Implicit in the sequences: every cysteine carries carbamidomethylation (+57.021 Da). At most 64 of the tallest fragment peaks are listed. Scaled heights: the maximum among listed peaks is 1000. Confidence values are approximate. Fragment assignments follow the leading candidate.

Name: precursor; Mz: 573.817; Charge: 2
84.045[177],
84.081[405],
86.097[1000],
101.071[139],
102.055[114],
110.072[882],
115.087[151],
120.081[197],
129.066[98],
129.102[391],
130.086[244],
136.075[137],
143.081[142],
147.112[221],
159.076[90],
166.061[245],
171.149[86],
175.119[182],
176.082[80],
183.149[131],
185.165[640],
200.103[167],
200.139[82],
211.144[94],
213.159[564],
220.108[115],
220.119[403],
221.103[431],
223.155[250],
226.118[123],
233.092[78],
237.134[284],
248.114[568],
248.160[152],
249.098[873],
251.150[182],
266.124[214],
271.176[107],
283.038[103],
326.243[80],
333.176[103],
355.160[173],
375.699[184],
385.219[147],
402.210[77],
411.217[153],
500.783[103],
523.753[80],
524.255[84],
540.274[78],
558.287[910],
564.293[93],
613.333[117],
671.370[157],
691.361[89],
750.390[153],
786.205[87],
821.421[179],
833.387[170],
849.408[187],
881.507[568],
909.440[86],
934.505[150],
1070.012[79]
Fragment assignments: imm L/I at 86.097 | y5 at 558.287 | imm H at 110.072 | b2-NH3 at 249.098 | y8 at 881.507 | b2-H2O at 248.114 | imm K-NH3 at 84.081 | y1-H2O at 129.102 | y1-NH3 at 130.086 | y1 at 147.112 | b2 at 266.124 | imm E-H2O at 84.045 | int PQE at 355.160 | y6 at 671.370 | a1 at 101.071 | int PI-CO at 183.149 | int PQ at 226.118 | imm E at 102.055 | y9-H2O++ at 500.783 | y3 at 333.176 | int PI at 211.144 | y5-H2O at 540.274
Peptide call: QHPILPQEGK
Assignment confidence: 99%
Modified residues: none | Chemical formula: C51H83N15O15 | Explained intensity: 52% | Backbone bonds with an ion: 5 of 9 | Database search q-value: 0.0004 | Taxon: Sparus aurata | Observed mass: 1145.619 Da | Stretches of unproven order: Q1-H2, P3-I4, P6-Q7, E8-G9

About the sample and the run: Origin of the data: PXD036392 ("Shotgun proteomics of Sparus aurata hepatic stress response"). organism=Sparus aurata. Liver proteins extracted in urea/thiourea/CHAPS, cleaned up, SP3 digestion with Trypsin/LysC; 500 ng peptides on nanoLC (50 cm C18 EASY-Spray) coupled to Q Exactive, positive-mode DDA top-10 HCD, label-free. Recorded for this sample: material: liver; trial: net handling; time: 45 days. The peptides result from digestion with trypsin. Instrument: Q Exactive.